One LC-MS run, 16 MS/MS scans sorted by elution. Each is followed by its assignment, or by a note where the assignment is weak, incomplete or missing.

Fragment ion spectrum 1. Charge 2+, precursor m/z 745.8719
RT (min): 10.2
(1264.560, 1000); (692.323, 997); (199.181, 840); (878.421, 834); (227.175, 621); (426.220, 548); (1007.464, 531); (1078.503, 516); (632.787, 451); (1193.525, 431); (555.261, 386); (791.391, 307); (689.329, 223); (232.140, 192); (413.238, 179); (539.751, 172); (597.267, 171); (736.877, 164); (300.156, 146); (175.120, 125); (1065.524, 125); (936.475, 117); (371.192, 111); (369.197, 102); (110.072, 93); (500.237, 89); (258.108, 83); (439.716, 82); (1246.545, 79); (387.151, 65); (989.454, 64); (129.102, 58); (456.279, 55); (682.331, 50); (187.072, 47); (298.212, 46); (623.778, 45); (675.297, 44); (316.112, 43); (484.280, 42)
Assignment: LLADAESVHEGHGR
Confidence in the match: secure, 99%
Protein match: Phenol 2-monooxygenase (SMACR_03046, A0A8S8ZU06); Residues: 568-581; Neutral mass: 1489.729 Da; Order taken from the database: none
What each peak is:
110.072 immonium H
175.120 y1
187.072 int. AD
199.181 a2
227.175 b2
232.140 y2
258.108 int. ADA
298.212 b3
300.156 int. LAD
316.112 int. DAE
369.197 y3
371.192 int. LADA
387.151 int. ADAE
413.238 b4
426.220 y4
439.716 y8++
456.279 a5
484.280 b5
539.751 y10++
555.261 y5
597.267 y11++
623.778 y12-H2O++
632.787 y12++
675.297 y6-NH3
682.331 b7-H2O
689.329 y13++
692.323 y6
791.391 y7
878.421 y8
936.475 b9
989.454 y9-H2O
1007.464 y9
1065.524 b10
1078.503 y10
1193.525 y11
1246.545 y12-H2O
1264.560 y12

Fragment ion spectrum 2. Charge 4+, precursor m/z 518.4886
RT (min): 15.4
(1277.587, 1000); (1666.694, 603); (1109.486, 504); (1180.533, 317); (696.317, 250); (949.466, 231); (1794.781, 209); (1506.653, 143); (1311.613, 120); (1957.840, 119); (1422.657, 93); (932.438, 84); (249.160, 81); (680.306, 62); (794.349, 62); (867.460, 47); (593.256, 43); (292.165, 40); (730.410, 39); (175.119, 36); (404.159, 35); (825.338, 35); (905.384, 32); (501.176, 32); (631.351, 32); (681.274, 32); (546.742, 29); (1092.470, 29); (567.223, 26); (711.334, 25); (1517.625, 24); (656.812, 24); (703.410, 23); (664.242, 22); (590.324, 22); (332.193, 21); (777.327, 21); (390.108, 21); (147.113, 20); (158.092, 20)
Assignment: IYKC(+57.02)DNPAC(+57.02)PRPTC(+57.02)YR
Confidence in the match: secure, 99%
Protein match: Eukaryotic translation initiation factor 2 subunit gamma (SMACR_00630, A0A8S8ZV65); Residues: 130-145; Neutral mass: 2069.925 Da; Order taken from the database: A8-C9, P10-R11, P12-Y15
What each peak is:
158.092 y1-NH3
175.119 y1
249.160 a2
292.165 int. YK
390.108 int. C(+57.02)DN
404.159 int. KC(+57.02)D
546.742 y8-NH3++
567.223 int. YKC(+57.02)D
680.306 b5
696.317 y5
777.327 b6-NH3
794.349 b6
825.338 y13-NH3++
932.438 y7-NH3
949.466 y7
1092.470 y8-NH3
1180.533 y9
1277.587 y10
1506.653 y12
1666.694 y13
1794.781 y14
1957.840 y15

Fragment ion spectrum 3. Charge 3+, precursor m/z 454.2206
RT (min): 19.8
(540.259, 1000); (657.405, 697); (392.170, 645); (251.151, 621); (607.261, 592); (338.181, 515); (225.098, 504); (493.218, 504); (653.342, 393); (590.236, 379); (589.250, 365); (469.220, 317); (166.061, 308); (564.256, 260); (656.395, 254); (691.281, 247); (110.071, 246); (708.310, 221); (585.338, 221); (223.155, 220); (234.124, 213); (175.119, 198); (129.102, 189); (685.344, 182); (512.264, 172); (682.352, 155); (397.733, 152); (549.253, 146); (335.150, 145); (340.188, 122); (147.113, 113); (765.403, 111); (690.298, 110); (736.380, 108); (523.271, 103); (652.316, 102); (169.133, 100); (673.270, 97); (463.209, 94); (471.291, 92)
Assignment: SHLMALTNTGC(+57.02)R
Confidence in the match: secure, 99%
Protein match: Non-repetitive nucleoporin (SMACR_01145, A0A8S8ZP08); Residues: 420-431; Neutral mass: 1359.640 Da; Order taken from the database: S1-H2
What each peak is:
110.071 immonium H
175.119 y1
223.155 int. HL-CO
225.098 b2
251.151 int. HL
335.150 y2
338.181 b3
392.170 y3
469.220 b4
493.218 y4
512.264 a5
540.259 b5
589.250 y5-H2O
590.236 y5-NH3
607.261 y5
653.342 b6
690.298 y6-H2O
691.281 y6-NH3
708.310 y6
736.380 b7-H2O

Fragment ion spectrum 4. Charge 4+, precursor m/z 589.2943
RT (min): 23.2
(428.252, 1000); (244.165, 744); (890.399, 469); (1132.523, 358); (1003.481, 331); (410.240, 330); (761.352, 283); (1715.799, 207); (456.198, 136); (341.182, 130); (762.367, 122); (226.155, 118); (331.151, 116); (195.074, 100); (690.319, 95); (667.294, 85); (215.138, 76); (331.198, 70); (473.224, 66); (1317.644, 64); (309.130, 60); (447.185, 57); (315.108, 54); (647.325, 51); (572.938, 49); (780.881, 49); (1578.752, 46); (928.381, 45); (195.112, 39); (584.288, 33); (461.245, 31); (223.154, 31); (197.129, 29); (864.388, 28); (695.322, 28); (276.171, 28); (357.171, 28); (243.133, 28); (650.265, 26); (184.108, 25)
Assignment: NPHGNFKEIEASRPAYDPSPK
Confidence in the match: probable, 90%
Protein match: Flavin reductase like domain-containing protein (SMACR_05303, A0A8S8ZZ50); Residues: 22-42; Neutral mass: 2353.148 Da; Order taken from the database: N1-F6, K7-I9, E10-D17, P20-K21
What each peak is:
184.108 a2
195.074 b2-NH3
215.138 int. EI-CO
226.155 y2-H2O
243.133 int. EI
244.165 y2
276.171 int. FK
309.130 int. HGN
331.151 b3-H2O
331.198 y3
410.240 y4-H2O
428.252 y4
447.185 int. PAYD
456.198 int. HGNF
650.265 b6-NH3
667.294 b6
780.881 b14-NH3++
1003.481 b18-H2O++
1317.644 y12

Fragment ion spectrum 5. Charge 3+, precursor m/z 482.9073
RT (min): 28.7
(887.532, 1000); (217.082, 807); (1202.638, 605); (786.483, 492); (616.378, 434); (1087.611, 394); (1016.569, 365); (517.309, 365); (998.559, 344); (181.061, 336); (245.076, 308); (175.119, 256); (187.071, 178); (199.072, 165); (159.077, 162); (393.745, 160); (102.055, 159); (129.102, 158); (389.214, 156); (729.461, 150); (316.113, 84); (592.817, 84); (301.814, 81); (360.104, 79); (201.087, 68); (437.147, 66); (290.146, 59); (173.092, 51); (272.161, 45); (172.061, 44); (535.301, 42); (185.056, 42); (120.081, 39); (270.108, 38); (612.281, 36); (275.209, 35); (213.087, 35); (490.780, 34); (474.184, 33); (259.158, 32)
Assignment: DEDAETGLVKVDR
Confidence in the match: secure, 99%
Protein match: Coatomer subunit gamma (SMACR_05435, A0A8S8ZPL8); Residues: 7-19; Neutral mass: 1445.700 Da; Order taken from the database: D1-E2
What each peak is:
102.055 immonium E
159.077 int. TG
173.092 int. AE-CO
175.119 y1
187.071 int. DA
201.087 int. AE
217.082 a2
245.076 b2
259.158 y4++
272.161 int. TGL
290.146 y2
316.113 int. EDA
360.104 b3
389.214 y3
393.745 y7++
517.309 y4
535.301 y10-H2O++
592.817 y11-H2O++
616.378 y5
729.461 y6
786.483 y7
887.532 y8
998.559 y9-H2O
1016.569 y9
1087.611 y10
1202.638 y11

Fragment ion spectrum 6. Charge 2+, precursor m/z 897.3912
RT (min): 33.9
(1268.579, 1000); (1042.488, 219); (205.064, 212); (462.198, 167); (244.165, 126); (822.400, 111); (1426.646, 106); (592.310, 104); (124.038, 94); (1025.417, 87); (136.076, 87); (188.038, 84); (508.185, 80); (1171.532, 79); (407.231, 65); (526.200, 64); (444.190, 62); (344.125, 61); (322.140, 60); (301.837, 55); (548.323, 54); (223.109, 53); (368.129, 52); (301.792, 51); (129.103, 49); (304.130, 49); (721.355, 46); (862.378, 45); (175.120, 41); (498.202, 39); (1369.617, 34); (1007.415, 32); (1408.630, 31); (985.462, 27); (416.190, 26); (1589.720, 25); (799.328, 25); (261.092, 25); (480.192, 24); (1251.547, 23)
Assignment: GM(+15.99)YGTPEGYTEGQYPK
Confidence in the match: secure, 99%
Protein match: Carboxylic ester hydrolase (SMACR_01107, A0A8S8ZS04); Residues: 211-226; Neutral mass: 1792.768 Da; Order taken from the database: G1-M2, G12-Q13, P15-K16
What each peak is:
129.103 y1-H2O
136.076 immonium Y
205.064 b2
244.165 y2
304.130 b3-CH4SO
322.140 int. YGT
368.129 b3
407.231 y3
462.198 b5-CH4SO
498.202 a5
508.185 b5-H2O
526.200 b5
592.310 y5
721.355 y6
822.400 y7
985.462 y8
1042.488 y9
1171.532 y10
1251.547 y11-NH3
1268.579 y11
1369.617 y12
1408.630 y13-H2O
1426.646 y13
1589.720 y14

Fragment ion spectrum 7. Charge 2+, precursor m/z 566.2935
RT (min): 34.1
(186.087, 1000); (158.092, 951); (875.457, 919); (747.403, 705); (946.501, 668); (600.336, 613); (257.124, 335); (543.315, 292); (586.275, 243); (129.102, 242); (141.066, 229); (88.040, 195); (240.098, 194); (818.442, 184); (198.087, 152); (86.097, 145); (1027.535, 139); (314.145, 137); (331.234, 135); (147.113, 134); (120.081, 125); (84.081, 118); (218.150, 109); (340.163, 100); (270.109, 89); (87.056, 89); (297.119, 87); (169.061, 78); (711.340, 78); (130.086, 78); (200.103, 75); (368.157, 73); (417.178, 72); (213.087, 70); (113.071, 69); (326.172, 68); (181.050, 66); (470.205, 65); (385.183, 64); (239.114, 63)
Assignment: NAAGAFGPDLAK
Confidence in the match: secure, 99%
Protein match: Sphingolipid long chain base-responsive protein LSP1 (SMACR_08062, A0A8S8ZRQ6); Residues: 49-60; Neutral mass: 1130.572 Da; Order taken from the database: N1-A2, P8-D9
What each peak is:
84.081 immonium K-NH3
86.097 immonium L/I
87.056 a1
88.040 immonium D
120.081 immonium F
129.102 y1-H2O
130.086 y1-NH3
147.113 y1
158.092 a2
169.061 b2-NH3
186.087 b2
200.103 int. AAG
213.087 int. PD
218.150 y2
239.114 b3-H2O
240.098 b3-NH3
257.124 b3
270.109 int. GPD
297.119 b4-NH3
314.145 b4
326.172 int. PDL
331.234 y3
368.157 b5-NH3
385.183 b5
417.178 int. FGPD
543.315 y5
600.336 y6
747.403 y7
818.442 y8
875.457 y9
946.501 y10

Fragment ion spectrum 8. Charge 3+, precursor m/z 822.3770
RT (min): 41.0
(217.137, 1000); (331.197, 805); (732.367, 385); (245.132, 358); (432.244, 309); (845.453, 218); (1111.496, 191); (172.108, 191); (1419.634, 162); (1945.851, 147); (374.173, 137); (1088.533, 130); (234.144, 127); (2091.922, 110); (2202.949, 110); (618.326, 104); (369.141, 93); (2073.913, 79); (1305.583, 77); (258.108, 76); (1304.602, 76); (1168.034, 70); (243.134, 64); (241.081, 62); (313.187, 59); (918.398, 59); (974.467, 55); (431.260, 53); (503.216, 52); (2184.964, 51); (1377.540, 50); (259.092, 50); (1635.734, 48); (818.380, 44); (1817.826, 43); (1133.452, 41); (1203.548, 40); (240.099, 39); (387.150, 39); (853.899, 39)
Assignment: MLEEQEASKDTDNEINWTPSK
Confidence in the match: secure, 99%
Protein match: Deoxyhypusine synthase (SMACR_04154, A0A8S8ZKH6); Residues: 175-195; Neutral mass: 2464.109 Da; Order taken from the database: M1-L2, Q5-K9, T11-D12, N13-E14, S20-K21
What each peak is:
217.137 a2
234.144 y2
240.099 int. EQ-H2O
241.081 int. EE-H2O
243.134 int. LE
245.132 b2
258.108 int. EQ
259.092 int. EE
313.187 y3-H2O
331.197 y3
369.141 int. EEQ-H2O
374.173 b3
387.150 int. EEQ
432.244 y4
503.216 b4
618.326 y5
732.367 y6
845.453 y7
1088.533 y9
1304.602 y11
1419.634 y12
1817.826 y16-NH3

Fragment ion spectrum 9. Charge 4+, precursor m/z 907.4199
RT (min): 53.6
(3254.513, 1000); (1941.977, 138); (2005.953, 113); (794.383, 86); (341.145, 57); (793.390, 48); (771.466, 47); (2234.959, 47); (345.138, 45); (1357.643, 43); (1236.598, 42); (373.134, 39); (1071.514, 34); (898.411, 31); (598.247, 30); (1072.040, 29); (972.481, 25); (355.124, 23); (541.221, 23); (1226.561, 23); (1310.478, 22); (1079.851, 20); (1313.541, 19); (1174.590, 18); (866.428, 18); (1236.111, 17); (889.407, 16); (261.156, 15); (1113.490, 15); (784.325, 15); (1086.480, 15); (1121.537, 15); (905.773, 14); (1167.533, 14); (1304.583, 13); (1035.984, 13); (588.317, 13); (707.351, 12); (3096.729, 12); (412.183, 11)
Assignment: GEGEPGADAEGWTEVAEPIKC(+57.02)GPDHEHPVESLVK
Confidence in the match: uncertain, 60%
Neutral mass: 3625.650 Da
What each peak is:
341.145 int. GEPG
345.138 a4
355.124 b4-H2O
373.134 b4
412.183 int. PGADA
541.221 int. PGADAE
598.247 b7
771.466 y7
784.325 b9
793.390 y14-H2O++
866.428 y15++
1236.111 y22++
1357.643 y24++
1941.977 y17
2005.953 b20-H2O
3254.513 y30

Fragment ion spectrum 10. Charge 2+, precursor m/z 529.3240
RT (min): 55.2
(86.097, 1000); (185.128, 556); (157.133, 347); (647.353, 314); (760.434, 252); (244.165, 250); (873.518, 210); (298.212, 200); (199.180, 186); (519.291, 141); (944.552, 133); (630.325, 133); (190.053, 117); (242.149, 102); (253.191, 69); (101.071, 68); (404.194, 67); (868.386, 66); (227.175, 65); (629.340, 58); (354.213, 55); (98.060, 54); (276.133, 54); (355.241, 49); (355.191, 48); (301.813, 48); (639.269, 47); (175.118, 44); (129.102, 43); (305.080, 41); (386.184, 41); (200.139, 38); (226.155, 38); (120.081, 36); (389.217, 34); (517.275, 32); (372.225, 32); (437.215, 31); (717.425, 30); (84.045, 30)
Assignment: IALIQFQPK
Confidence in the match: secure, 99%
Protein match: CN hydrolase domain-containing protein (SMACR_00672, A0A8S8ZY78); Residues: 7-15; Neutral mass: 1056.633 Da; Order taken from the database: P8-K9
What each peak is:
84.045 immonium Q-NH3
86.097 immonium L/I
101.071 immonium Q
120.081 immonium F
129.102 y1-H2O
157.133 a2
185.128 b2
199.180 int. LI-CO
226.155 y2-H2O
227.175 int. LI
242.149 int. IQ
244.165 y2
276.133 int. QF
298.212 b3
354.213 y3-H2O
372.225 y3
389.217 int. IQF
404.194 int. QFQ
517.275 int. IQFQ
519.291 y4
630.325 y5-NH3
647.353 y5
760.434 y6
873.518 y7
944.552 y8

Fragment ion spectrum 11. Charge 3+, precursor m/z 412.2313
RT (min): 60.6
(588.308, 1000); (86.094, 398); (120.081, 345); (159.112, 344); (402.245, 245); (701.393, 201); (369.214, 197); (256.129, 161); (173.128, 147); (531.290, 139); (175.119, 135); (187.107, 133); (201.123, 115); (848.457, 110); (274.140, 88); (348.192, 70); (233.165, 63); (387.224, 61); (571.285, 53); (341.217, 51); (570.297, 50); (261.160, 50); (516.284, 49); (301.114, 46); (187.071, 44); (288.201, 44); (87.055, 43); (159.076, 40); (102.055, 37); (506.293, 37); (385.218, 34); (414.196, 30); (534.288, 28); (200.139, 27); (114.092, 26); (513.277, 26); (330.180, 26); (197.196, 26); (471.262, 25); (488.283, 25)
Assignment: SVSLFLGENIR
Confidence in the match: secure, 99%
Protein match: Sulfate adenylyltransferase (MET3, A0A8S8ZFK8); Residues: 427-437; Neutral mass: 1233.672 Da; Order taken from the database: S1-V2
What each peak is:
87.055 immonium N
102.055 immonium E
120.081 immonium F
159.076 int. GE-CO
159.112 a2
173.128 int. SL-CO
175.119 y1
187.071 int. GE
187.107 b2
201.123 int. SL
233.165 int. LF-CO
256.129 b3-H2O
261.160 int. LF
274.140 b3
288.201 y2
301.114 int. GEN
330.180 int. SLF-H2O
348.192 int. SLF
369.214 b4-H2O
385.218 y3-NH3
387.224 b4
402.245 y3
414.196 int. LGEN
506.293 a5
513.277 y4-H2O
516.284 b5-H2O
531.290 y4
534.288 b5
570.297 y5-H2O
571.285 y5-NH3
588.308 y5
701.393 y6
848.457 y7

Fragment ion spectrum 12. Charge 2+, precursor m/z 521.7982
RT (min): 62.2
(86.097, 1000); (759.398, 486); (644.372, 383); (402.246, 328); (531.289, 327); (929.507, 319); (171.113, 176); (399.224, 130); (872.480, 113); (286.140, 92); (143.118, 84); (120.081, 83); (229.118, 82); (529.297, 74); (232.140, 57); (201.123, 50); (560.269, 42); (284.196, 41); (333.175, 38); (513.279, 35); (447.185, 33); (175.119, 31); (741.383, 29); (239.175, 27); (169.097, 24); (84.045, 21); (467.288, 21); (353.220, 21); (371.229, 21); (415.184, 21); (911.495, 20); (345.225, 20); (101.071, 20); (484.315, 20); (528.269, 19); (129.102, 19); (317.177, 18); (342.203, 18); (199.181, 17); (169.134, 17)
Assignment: LGLDLEGLGR
Confidence in the match: secure, 99%
Protein match: Elongator complex protein 6 (SMACR_05411, A0A8S8ZNH0); Residues: 124-133; Neutral mass: 1041.582 Da; Order taken from the database: none
What each peak is:
84.045 immonium E-H2O
86.097 immonium L/I
143.118 a2
171.113 b2
175.119 y1
201.123 int. LD-CO
229.118 int. LD
232.140 y2
284.196 b3
286.140 int. GLD
342.203 int. LDL
345.225 y3
371.229 a4
399.224 b4
402.246 y4
415.184 int. DLEG
531.289 y5
644.372 y6
741.383 y7-H2O
759.398 y7
872.480 y8
911.495 y9-H2O
929.507 y9

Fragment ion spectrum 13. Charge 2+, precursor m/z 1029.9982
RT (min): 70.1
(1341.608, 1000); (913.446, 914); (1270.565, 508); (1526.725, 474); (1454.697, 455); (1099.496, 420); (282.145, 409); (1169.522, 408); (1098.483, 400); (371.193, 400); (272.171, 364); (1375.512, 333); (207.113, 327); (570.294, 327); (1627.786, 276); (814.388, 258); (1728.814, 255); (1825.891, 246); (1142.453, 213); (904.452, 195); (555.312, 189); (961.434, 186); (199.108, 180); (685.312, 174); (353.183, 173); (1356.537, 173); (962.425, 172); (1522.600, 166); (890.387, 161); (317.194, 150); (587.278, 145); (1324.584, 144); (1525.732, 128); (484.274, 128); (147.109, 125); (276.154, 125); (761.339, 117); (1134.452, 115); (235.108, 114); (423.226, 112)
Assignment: AYPTTAIATAHFEDFFEK
Confidence in the match: secure, 99%
Protein match: BRO1 domain-containing protein (SMACR_07501, A0A8S8ZFF9); Residues: 614-631; Neutral mass: 2057.982 Da; Order taken from the database: A1-Y2, P3-T5, F12-E13, E17-K18
What each peak is:
199.108 int. PT
207.113 a2
235.108 b2
276.154 y2
371.193 int. PTTA
423.226 y3
484.274 int. PTTAI
555.312 int. PTTAIA
570.294 y4
587.278 b6-H2O
685.312 y5
961.434 y7
1098.483 y8
1099.496 y8 13C
1169.522 y9
1270.565 y10
1324.584 y11-NH3
1341.608 y11
1454.697 y12
1525.732 y13

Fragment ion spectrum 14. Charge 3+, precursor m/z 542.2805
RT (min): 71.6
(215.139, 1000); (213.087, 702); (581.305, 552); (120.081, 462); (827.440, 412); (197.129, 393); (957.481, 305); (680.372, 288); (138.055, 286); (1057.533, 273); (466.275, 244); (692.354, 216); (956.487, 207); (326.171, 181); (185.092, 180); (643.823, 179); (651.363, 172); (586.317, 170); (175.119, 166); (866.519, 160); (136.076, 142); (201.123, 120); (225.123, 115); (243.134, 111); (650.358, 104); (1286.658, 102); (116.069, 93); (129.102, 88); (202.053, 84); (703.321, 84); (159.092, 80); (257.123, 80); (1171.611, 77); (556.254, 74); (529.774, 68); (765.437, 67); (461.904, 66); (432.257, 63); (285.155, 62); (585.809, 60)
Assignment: ELPDLTEFVDKYR
Confidence in the match: secure, 99%
Protein match: Indoleamine 2,3-dioxygenase (SMACR_08377, A0A8S8ZL20); Residues: 89-101; Neutral mass: 1623.820 Da; Order taken from the database: E1-L2, P3-D4, K11-Y12
What each peak is:
120.081 immonium F
136.076 immonium Y
175.119 y1
185.092 int. PD-CO
213.087 int. PD
215.139 a2
225.123 b2-H2O
243.134 b2
326.171 int. LPD
466.275 y3
581.305 y4
585.809 y9++
680.372 y5
827.440 y6
956.487 y7
1057.533 y8

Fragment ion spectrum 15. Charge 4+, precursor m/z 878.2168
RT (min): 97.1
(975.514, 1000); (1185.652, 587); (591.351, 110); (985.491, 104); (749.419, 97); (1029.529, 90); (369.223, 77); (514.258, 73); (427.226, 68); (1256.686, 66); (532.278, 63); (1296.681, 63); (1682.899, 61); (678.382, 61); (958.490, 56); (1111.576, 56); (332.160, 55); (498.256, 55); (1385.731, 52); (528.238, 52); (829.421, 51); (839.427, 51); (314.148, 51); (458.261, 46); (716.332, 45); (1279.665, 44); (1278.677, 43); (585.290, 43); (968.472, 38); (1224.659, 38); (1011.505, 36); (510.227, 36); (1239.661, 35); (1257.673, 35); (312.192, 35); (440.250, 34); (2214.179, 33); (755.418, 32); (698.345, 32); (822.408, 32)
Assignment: IVSSAPTNNTPLTPFSISPSLEAPLPEASPAYIK
Confidence in the match: probable, 90%
Protein match: Actin patches distal protein 1 (SMACR_07914, A0A8S8ZQ13); Residues: 192-225; Neutral mass: 3508.838 Da; Order taken from the database: I1-A5, P6-T10, P11-T13, P14-S18, P19-L21, P24-L25, P26-E27, P30-K34
What each peak is:
312.192 int. TPL
314.148 int. PFS-H2O
332.160 int. PFS
440.250 b5-H2O
458.261 b5
498.256 int. PSLEA
528.238 int. PTNNT
591.351 y5
678.382 y6
749.419 y7
958.490 y9-NH3
968.472 b10-NH3
975.514 y9
985.491 b10
1185.652 y11
1239.661 y12-NH3
1256.686 y12
1278.677 b13-H2O
1296.681 b13
1385.731 y13
1682.899 y16
2214.179 y21
Probably co-isolated: SALM(+15.99)LLDQLASDLPPR [z=2] - y3 369.223, b5 532.278, y10 1111.576, y11 1224.659

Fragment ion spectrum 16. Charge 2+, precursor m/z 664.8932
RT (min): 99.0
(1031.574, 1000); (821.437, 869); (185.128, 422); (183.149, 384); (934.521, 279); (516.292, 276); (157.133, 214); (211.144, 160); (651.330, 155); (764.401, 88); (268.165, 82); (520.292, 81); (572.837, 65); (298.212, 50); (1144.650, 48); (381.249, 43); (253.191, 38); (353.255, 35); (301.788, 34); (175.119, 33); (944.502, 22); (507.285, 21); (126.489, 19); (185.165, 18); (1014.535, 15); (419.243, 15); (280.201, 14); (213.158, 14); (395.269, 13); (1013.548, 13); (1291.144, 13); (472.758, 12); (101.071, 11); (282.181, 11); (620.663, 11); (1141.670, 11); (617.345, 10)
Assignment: ALLPIGLMTMLR
Confidence in the match: secure, 99%
Protein match: Reverse transcriptase domain-containing protein (SMACR_06591, A0A8S8ZYK5); Residues: 869-880; Neutral mass: 1327.772 Da; Order taken from the database: A1-L2, G6-L7, M10-L11
What each peak is:
157.133 a2
175.119 y1
183.149 int. LP-CO
185.128 b2
211.144 int. LP
268.165 int. PIG
280.201 b3-H2O
298.212 b3
381.249 int. LPIG
395.269 b4
419.243 y3
507.285 y9-H2O++
516.292 y9++
520.292 y4
572.837 y10++
651.330 y5
821.437 y7
934.521 y8
1031.574 y9
1144.650 y10

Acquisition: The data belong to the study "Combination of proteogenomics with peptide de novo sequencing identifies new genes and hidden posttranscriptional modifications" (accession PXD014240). The specimen is from Sordaria macrospora. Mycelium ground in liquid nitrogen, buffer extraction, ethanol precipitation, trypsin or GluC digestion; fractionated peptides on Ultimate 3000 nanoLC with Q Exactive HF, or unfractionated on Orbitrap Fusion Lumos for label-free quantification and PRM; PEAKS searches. Recorded for this sample: strain: R19027 (wild type); genotype: wild type; genome: PRJNA391581; material: mycelium; time: 7 days; medium: BMM liquid medium; method: trypsin digestion, pH 8. The proteins were cleaved with trypsin.